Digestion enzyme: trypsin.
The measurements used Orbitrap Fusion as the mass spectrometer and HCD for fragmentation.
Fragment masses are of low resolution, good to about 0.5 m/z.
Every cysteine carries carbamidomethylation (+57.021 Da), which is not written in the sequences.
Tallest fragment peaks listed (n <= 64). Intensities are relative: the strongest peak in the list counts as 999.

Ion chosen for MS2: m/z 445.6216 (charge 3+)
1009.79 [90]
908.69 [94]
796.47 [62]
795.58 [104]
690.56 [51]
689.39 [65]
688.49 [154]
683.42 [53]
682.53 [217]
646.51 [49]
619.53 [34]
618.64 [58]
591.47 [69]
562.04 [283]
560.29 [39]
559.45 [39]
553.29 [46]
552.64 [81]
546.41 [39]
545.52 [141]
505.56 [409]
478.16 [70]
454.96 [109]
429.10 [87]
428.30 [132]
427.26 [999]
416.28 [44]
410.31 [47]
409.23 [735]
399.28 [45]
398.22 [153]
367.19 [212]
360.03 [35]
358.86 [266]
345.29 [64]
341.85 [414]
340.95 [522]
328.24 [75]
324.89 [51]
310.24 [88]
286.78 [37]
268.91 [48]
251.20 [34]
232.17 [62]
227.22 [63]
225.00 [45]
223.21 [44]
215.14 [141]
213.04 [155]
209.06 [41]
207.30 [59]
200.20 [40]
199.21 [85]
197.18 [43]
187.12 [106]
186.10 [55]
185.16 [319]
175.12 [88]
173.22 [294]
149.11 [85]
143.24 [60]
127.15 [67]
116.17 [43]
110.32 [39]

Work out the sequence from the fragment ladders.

Neutral mass 1333.843 Da (precursor m/z 445.6216, 3+).

y series from the C-terminal end, starting value H2O + H+ (19.018):
y1 175.12: +156.10 = R
y3 416.28: +241.16 = tentatively K/Q + L/I, order unknown
y4 545.52: +129.24 = E
y5 682.53: +137.01 = H
y6 795.58: +113.05 = L/I
y7 908.69: +113.11 = L/I
y8 1009.79: +101.10 = T
Delta mass, final y ion to intact peptide (MH+): 325.06 = an unresolved gap

From the N-terminus, the b series, with one proton (1.007) as its origin:
b2 213.04: +212.03 = tentatively D + P, or L/I + V, order unknown
b4 427.26: +214.22 = tentatively D + V, or L/I + T, order unknown

Joining the ladders at b 213.04 and y 1009.79: 113.03 = L/I

What the steps support is [212.03]LTLLHE[241.16]R; they leave the rest open. Mass does not tell L from I, so L stands for either.

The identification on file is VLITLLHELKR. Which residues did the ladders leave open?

VL weighs 212.152, for the gap of 212.03.
LK weighs 241.179, for the gap of 241.16.
Its calculated mass is 1333.845 Da, and the precursor gives 1333.843.

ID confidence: confident
Interpreted peaks: [(110.32, "H immonium"), (175.12, "y1"), (185.16, "a2"), (213.04, "b2"), (398.22, "y6²⁺ or y3-H2O"), (409.23, "b4-H2O"), (410.31, "b4-H2O isotope"), (416.28, "y3"), (427.26, "b4"), (428.30, "b4 isotope"), (454.96, "y7²⁺"), (505.56, "y8²⁺"), (545.52, "y4"), (546.41, "y4 isotope"), (562.04, "y9²⁺"), (618.64, "y10²⁺"), (682.53, "y5"), (683.42, "y5 isotope"), (795.58, "y6"), (796.47, "y6 isotope"), (908.69, "y7"), (1009.79, "y8")]